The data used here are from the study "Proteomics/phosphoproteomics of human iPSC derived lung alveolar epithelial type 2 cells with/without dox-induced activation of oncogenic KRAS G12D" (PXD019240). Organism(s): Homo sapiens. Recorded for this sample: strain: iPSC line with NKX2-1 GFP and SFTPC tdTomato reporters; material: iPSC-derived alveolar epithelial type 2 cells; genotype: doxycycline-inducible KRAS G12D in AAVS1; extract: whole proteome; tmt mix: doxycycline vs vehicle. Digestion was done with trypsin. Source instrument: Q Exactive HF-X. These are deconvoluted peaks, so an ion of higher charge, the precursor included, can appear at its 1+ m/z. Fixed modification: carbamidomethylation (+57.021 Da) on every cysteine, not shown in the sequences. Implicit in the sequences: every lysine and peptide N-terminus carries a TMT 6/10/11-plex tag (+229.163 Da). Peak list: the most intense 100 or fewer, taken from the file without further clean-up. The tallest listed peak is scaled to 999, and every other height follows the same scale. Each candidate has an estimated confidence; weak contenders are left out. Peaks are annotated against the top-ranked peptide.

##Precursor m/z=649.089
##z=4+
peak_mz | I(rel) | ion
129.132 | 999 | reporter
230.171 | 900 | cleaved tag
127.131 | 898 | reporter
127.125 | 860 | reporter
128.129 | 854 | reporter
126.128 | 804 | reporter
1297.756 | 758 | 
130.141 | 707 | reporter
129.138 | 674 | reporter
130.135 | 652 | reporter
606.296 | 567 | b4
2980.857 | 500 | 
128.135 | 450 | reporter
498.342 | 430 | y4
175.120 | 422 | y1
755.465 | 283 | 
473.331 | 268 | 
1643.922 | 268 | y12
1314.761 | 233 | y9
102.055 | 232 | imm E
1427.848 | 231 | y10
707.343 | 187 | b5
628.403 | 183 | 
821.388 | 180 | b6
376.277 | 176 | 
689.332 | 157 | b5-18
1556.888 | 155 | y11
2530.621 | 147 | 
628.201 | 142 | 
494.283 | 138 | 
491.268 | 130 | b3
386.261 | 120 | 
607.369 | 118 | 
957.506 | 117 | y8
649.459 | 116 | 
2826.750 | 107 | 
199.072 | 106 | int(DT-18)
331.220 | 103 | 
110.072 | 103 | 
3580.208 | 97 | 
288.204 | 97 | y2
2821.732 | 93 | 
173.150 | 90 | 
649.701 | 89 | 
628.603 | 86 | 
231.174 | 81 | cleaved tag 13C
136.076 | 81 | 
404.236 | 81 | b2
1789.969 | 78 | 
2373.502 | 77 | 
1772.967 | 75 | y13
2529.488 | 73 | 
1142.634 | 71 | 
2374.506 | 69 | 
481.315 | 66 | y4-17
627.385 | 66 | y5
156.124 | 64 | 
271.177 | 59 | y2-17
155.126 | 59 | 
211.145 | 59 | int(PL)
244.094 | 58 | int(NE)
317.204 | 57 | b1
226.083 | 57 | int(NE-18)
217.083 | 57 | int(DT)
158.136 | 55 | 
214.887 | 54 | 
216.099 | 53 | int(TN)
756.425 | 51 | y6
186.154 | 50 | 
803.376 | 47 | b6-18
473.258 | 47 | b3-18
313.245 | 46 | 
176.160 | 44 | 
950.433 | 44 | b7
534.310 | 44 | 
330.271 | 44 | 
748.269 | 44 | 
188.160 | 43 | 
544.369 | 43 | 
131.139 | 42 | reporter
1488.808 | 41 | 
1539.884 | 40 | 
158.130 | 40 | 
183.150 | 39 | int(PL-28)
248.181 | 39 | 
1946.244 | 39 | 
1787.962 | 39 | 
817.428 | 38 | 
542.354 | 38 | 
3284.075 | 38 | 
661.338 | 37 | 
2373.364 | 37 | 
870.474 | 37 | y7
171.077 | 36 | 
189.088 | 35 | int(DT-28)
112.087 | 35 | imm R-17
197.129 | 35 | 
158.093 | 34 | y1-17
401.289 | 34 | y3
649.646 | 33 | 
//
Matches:
  SSSDTNESEIKSNEEPLLR (confidence 99%)
PTMs: only the fixed ones
Elemental formula: C102[13C]8H183N27[15N]2O42
Theoretical neutral mass: 2592.3284 Da
Matched intensity: 70%
Organism: Homo sapiens
Measured neutral mass: 2592.327 Da
Residues whose order the peaks leave open: none